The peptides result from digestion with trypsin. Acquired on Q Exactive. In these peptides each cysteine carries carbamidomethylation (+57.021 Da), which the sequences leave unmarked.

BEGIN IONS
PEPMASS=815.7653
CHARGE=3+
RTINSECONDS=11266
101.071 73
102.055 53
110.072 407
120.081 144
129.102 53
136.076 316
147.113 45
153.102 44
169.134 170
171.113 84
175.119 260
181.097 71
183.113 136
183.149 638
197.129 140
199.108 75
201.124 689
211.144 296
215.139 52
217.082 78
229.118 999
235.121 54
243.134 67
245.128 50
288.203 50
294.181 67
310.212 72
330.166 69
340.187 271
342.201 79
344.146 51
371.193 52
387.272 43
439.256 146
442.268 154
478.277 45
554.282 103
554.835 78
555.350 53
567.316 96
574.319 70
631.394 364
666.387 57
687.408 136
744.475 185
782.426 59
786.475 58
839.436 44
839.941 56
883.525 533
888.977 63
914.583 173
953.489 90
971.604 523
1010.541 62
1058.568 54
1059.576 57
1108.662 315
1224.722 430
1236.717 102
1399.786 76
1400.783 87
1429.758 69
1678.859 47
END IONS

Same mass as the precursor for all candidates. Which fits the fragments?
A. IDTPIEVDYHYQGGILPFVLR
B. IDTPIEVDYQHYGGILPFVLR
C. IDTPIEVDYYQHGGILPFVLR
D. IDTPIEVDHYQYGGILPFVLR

C, peptide IDTPIEVDYYQHGGILPFVLR. Matched b and y ions: 14 for A, 14 for B, 17 for C and 13 for D.

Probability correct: 0.99
Peak labels:
b2: 229.118
a2: 201.124
PI-CO internal: 183.149
y9: 971.604
immonium H: 110.072
y5: 631.394
immonium Y: 136.076
y10: 1108.662
PI internal: 211.144
PIE internal: 340.187
y1: 175.119
y6: 744.475
y8: 914.583
PIEV internal: 439.256
immonium F: 120.081
PIEVD internal: 554.282
y11: 1236.717
y16 2+: 953.489
y12 iso1: 1400.783
GI internal: 171.113
IEV internal: 342.201
DT internal: 217.082
y10 2+: 554.835
y12: 1399.786
TP internal: 199.108
immonium Q: 101.071
TP-H2O internal: 181.097
b3: 330.166
IE internal: 243.134
y15 2+: 888.977
y14 2+ iso1: 839.941
y18 2+: 1058.568
immonium E: 102.055
IE-CO internal: 215.139
EVD internal: 344.146
y2: 288.203
PF internal: 245.128
y14 2+: 839.436
y3: 387.272